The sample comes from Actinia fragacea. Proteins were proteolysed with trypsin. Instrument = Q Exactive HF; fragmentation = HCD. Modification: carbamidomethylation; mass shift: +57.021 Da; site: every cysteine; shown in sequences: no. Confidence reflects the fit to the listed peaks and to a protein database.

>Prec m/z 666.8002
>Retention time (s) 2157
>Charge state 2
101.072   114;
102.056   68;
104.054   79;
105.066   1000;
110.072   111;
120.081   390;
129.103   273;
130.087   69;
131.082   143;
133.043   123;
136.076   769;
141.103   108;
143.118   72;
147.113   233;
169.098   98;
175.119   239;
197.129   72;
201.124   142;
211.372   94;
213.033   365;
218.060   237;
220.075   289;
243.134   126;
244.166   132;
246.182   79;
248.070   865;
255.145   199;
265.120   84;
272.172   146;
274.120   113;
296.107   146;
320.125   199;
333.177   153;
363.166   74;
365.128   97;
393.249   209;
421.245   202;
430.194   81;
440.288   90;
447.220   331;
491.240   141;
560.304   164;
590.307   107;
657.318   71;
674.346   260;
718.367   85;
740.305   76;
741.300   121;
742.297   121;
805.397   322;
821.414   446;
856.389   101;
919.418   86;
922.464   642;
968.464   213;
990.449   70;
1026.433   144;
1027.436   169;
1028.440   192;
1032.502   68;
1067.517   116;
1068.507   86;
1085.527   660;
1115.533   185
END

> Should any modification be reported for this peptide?
None.

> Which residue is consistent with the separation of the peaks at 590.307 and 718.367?
Taking the difference yields 128.060, in agreement with glutamine (Q), residue mass 128.059.

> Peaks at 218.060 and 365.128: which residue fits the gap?
Taking the difference yields 147.068, in agreement with phenylalanine (F), residue mass 147.068.

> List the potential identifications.
GCFYSQVAMNR
Probability: 0.90

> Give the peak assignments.
101.072 imm. Q
104.054 imm. M
120.081 imm. F
133.043 imm. C(cam)
136.076 imm. Y
175.119 y1
218.060 b2
365.128 b3
491.240 y4
590.307 y5
718.367 y6
805.397 y7
968.464 y8
1115.533 y9

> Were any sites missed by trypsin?
None present.

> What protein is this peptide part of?
Enoyl-CoA hydratase domain-containing protein 3, mitochondrial (LOC116288256, A0A6P8H669, Actinia tenebrosa), residues 241 to 251.

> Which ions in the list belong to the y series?
y1, y4, y5, y6, y7, y8 and y9.